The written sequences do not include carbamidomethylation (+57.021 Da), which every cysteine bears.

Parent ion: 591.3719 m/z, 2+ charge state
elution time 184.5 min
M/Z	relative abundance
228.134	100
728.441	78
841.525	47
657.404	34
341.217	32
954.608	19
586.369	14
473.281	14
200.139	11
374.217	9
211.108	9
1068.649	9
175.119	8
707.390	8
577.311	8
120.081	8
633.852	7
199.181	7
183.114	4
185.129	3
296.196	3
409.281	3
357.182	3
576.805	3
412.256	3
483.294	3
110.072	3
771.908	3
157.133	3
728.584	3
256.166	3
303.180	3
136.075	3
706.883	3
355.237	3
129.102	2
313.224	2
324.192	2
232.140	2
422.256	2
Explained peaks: 175.12 [y1] | 232.14 [y2] | 303.18 [y3] | 374.22 [y4] | 473.28 [y5] | 586.37 [y6] | 657.40 [y7] | 728.44 [y8] | 841.53 [y9] | 954.61 [y10] | 1068.65 [y11] | 228.13 [b2] | 341.22 [b3] | 211.11 [b2-NH3] | 324.19 [b3-NH3] | 200.14 [a2] | 313.22 [a3] | 157.13 [int. IA-CO] | 185.13 [int. IA] | 256.17 [int. IAA] | 355.24 [int. AALV] | 412.26 [int. NIIA]
Candidate peptides: {"INIIAALVAAGR": 0.99}
Mods: none
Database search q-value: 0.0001
Order not fixed by the main ion series: none

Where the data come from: The proteins had been digested by trypsin. The spectra were recorded on Q Exactive.